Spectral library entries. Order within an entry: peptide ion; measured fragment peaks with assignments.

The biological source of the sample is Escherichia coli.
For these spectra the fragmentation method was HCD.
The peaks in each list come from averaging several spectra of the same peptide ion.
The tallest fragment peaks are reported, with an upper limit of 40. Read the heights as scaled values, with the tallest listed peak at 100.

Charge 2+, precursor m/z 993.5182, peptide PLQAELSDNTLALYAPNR
<pre>
152.057=12
155.081=11
158.092=10 y1-NH3
175.119=51 y1
183.149=94 a2
197.128=12 int(TL-H2O)
200.103=21 int(QA)
201.123=10 int(LS)
211.144=58 b2
212.103=16 int(PN)
215.139=12 int(TL)
216.098=10 int(NT)
228.171=14
242.150=21 int(LQ)
261.159=15
272.172=51
311.136=11 int(QAE-H2O)
312.119=10
313.187=18 int(LQA)
329.146=24 int(QAE)
339.203=100 b3
369.187=32 y3-NH3
386.214=64 y3
410.240=31 b4
440.225=11 y4-NH3
457.252=60 y4
511.289=12 a5
539.283=32 b5
620.315=42 y5
652.366=13 b6
733.400=32 y6
804.435=36 y7
917.521=22 y8
1018.568=17 y9
1132.610=47 y10
1247.638=31 y11
1334.671=92 y12
1447.755=57 y13
1576.796=36 y14
1647.833=47 y15
</pre>
Confidence: 0.99

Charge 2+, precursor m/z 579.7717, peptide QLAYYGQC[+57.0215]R
<pre>
101.072=13 a1
110.072=20
120.081=12
128.107=16
129.102=80
130.086=25
134.993=12
136.076=97 imm(Y)
147.113=37
175.120=29 y1
178.053=12
184.170=79
196.145=35
197.129=30
200.140=16
203.118=13
204.135=14
207.113=11
214.155=44 a2
224.140=23 b2-H2O
225.123=13 b2-NH3
231.113=13
242.150=24 b2
295.177=12 b3-H2O
298.202=100
313.188=18 b3
319.161=11
515.295=12
520.229=70 y4
561.279=11
562.292=12
570.304=14
570.763=69 precursor-H2O^2
683.292=83 y5
717.375=14
845.446=12
846.351=47 y6
898.429=11
917.392=96 y7
958.518=12
</pre>
Confidence: 0.99

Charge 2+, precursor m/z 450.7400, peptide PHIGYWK
<pre>
110.072=35 imm(H)
115.087=11
120.081=20
129.102=68 y1-H2O
130.087=48 y1-NH3
136.076=23 imm(Y)
147.113=49 y1
159.092=81 imm(W)
166.061=34
175.119=18
185.129=31
187.087=12
199.145=17
199.181=8
204.135=10
207.124=17 a2
213.123=12
223.156=11 int(HI-CO)
235.119=100 b2
251.150=11 int(HI)
261.156=27
288.171=10
303.436=38
316.167=13 y2-NH3
323.172=15
333.192=60 y2
348.202=8 b3
402.213=72 y6^2
424.219=35
471.236=10 int(HIGY)
529.276=22
532.289=16
537.302=18
540.290=9 a5
553.275=37 y4
568.287=13 b5
600.318=26
666.361=53 y5
700.372=11
803.420=24 y6
</pre>
Confidence: 0.99